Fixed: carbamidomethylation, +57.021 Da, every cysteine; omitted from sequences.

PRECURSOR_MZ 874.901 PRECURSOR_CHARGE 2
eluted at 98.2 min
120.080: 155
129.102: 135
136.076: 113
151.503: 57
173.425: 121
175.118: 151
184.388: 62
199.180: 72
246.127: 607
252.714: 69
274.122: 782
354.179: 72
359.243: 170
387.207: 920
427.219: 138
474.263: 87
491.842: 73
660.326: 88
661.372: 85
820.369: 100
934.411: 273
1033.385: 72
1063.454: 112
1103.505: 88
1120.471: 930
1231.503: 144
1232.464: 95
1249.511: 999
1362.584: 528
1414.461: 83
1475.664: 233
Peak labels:
1249.51 y11+
1120.47 y10+
387.21 b3+
274.12 b2+
246.13 a2+
1362.58 y12+
934.41 y8+
1475.66 y13+
359.24 y3+
175.12 y1+
1231.50 y11-H2O+
1063.45 y9+
820.37 y7+
1232.46 y11-NH3+
660.33 y6+
474.26 y4+
Best hit: CLLIEGENCGEDALR
ID confidence: secure
Modifications: only the fixed ones; Elemental formula: C70H117N21O27S2; Explained intensity: 82%; Measured neutral mass: 1747.787 Da; Termini: one end was not made by the enzyme; Residues the ladder does not order: C1-L2, G10-E11, A13-L14

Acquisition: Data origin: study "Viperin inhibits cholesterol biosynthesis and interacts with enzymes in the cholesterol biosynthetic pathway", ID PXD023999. The sample material stems from Homo sapiens. The sample: strain: HEK293T; material: cells; genotype: 3x-FLAG-viperin overexpression; treatment: anti-FLAG pull-down; extract: anti-FLAG immunoprecipitation. The protease here was trypsin. Spectra were acquired by HCD fragmentation; the instrument was Orbitrap Fusion.